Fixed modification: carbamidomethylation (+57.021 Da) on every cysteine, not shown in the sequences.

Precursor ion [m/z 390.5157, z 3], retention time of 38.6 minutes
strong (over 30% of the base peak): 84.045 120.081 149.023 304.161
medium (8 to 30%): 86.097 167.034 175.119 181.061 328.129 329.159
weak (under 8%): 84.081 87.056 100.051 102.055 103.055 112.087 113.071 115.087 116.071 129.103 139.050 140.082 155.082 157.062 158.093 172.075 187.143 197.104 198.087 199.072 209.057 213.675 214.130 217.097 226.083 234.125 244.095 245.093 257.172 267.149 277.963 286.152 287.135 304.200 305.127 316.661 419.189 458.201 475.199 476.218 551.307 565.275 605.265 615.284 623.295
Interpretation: ENFFGRDER, good, 95%
Mods: none
Monoisotopic mass: 1168.5261 Da
Intensity explained: 53%
Cleavages seen: 5 of 8
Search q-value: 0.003
Neutral mass: 1168.525 Da
Stretches of unproven order: E1-N2, G5-R6
Labelled peaks:
120.08,immonium F
304.16,y2
84.05,immonium E-H2O
175.12,y1
329.16,internal-GRD
102.06,a1
316.66,y5++
112.09,immonium R-NH3
226.08,b2-H2O
615.28,y5-NH3
419.19,y3
158.09,y1-NH3
287.14,y2-NH3
87.06,immonium N
214.13,internal-GR
286.15,y2-H2O
458.20,internal-GRDE
244.10,b2

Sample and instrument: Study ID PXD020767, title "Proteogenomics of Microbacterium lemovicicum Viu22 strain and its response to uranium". Species of origin: Microbacterium sp. LEw-1055. The sample: strain: Viu22. For digestion, trypsin was used. Tandem mass spectra were obtained on Q Exactive HF.